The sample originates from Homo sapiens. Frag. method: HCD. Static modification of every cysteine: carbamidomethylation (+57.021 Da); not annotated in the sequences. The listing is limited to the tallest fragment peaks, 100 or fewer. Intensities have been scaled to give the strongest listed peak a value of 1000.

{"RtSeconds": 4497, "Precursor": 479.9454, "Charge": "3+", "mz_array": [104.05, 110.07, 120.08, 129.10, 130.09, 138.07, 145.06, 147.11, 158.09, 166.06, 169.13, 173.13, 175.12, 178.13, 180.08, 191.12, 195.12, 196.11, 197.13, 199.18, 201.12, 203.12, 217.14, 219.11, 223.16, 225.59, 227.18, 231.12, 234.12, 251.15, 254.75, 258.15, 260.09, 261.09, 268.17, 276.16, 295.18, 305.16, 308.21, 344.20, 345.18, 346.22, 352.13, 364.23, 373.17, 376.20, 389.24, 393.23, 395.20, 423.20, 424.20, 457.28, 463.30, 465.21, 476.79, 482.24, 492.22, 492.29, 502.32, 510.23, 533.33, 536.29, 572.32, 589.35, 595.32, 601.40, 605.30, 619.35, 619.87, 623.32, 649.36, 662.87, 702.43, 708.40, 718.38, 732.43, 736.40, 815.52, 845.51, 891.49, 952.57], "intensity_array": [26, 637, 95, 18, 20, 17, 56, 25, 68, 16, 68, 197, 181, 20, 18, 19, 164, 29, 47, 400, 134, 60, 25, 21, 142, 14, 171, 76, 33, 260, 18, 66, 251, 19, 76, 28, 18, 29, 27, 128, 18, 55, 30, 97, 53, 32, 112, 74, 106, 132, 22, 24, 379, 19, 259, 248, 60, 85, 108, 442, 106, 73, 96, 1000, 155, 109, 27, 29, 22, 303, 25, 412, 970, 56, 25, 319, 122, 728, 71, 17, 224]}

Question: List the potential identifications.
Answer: ISGDLHILPVAFR
Certainty: near certain, 99%

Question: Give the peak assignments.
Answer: 175.12 [y1 +R], 393.23 [y3 +AF], 492.29 [y4 +V], 589.35 [y5 +P], 295.18 [y5++], 702.43 [y6 +L], 815.52 [y7 +I], 952.57 [y8 +H], 476.79 [y8++], 533.33 [y9++ +L], 619.35 [y11++ +GD], 662.87 [y12++ +S], 201.12 [b2 +IS], 258.15 [b3 +G], 373.17 [b4 +D], 623.32 [b6 +LH], 736.40 [b7 +I], 158.09 [y1-NH3], 305.16 [y2-NH3], 376.20 [y3-NH3], 572.32 [y5-NH3], 605.30 [b6-H2O], 718.38 [b7-H2O], 173.13 [a2], 345.18 [a4], 595.32 [a6], 708.40 [a7], 145.06 [SG internal], 169.13 [PV-CO internal], 191.12 [AF-CO internal], 197.13 [PV internal], 199.18 [IL-CO internal], 219.11 [AF internal], 223.16 [LH-CO internal], 227.18 [IL internal], 251.15 [LH internal], 260.09 [SGD internal], 268.17 [PVA internal], 364.23 [LHI internal], 423.20 [GDLH internal], 110.07 [imm H], 120.08 [imm F]

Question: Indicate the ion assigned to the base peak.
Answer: That peak, m/z 589.35, is y5: the last 5 residues (PVAFR), charge 1+.

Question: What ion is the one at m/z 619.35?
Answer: m/z 619.35 is y11++: the last 11 residues (GDLHILPVAFR), charge 2+.